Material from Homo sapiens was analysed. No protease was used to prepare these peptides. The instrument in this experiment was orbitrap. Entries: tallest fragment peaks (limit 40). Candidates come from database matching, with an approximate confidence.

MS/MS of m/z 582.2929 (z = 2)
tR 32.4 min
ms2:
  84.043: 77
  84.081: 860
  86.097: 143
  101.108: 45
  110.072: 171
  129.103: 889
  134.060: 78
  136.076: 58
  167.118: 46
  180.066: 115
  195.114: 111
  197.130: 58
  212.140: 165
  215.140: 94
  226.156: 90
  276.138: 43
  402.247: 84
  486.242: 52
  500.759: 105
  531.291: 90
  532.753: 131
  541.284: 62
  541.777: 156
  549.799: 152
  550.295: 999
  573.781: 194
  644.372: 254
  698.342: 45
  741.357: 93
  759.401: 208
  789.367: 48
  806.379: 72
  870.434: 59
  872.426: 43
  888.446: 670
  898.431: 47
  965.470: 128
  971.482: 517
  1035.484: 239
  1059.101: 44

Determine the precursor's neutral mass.
It is 1162.571 Da, since (m/z − 1.00728) × 2 gives that value.

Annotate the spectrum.
402.247 -> y3 +RQV; 531.291 -> y4 +E; 644.372 -> y5 +I; 759.401 -> y6 +D; 888.446 -> y7 +E; 1035.484 -> y8 +M[+15.9949]; 276.138 -> b2 +KM[+15.9949]; 870.434 -> y7-H2O; 971.482 -> y8-CH4SO; 212.140 -> b2-CH4SO; 698.342 -> b6-CH4SO; 101.108 -> a1; 550.295 -> p-CH4SO^2; 573.781 -> p-NH3^2; 84.043 -> immonium E-H2O; 84.081 -> immonium K-NH3; 86.097 -> immonium L/I

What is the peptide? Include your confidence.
{"KM[+15.9949]EDIERQV": "99%"}